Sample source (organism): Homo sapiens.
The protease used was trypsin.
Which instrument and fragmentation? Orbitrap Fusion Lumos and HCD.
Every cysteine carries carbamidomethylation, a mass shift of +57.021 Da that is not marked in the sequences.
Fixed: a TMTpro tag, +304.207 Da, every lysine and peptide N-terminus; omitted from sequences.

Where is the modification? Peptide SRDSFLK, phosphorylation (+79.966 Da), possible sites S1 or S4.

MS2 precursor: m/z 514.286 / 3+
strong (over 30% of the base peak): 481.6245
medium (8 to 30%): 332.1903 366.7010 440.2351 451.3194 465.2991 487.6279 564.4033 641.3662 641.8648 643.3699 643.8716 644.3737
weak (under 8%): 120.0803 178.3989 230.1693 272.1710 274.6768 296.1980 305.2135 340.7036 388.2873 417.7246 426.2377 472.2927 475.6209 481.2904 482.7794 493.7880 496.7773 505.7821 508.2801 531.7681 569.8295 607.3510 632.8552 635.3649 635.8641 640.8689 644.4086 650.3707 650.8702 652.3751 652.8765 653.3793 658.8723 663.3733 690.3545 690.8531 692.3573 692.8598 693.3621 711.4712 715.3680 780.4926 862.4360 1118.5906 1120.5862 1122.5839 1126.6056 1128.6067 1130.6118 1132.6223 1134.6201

SRDS(+79.97)FLK, modified at S4. The evidence from b2^2 at 274.6768, b3^2 at 332.1903 and b3 at 663.3733 fits S4 and not S1.

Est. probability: 0.99
Marked peaks: y1 = 451.32, y2 = 564.40, y3 = 711.47, b2^2 = 274.68, b3 = 663.37, b3^2 = 332.19, y4-H3PO4 = 780.49, b4-H3PO4^2 = 366.70, b5-H3PO4^2 = 440.24, b6-H3PO4^2 = 496.78, prec-H3PO4^3 = 481.62, prec-H2O^3 = 508.28, imm. F = 120.08, intact tag = 305.21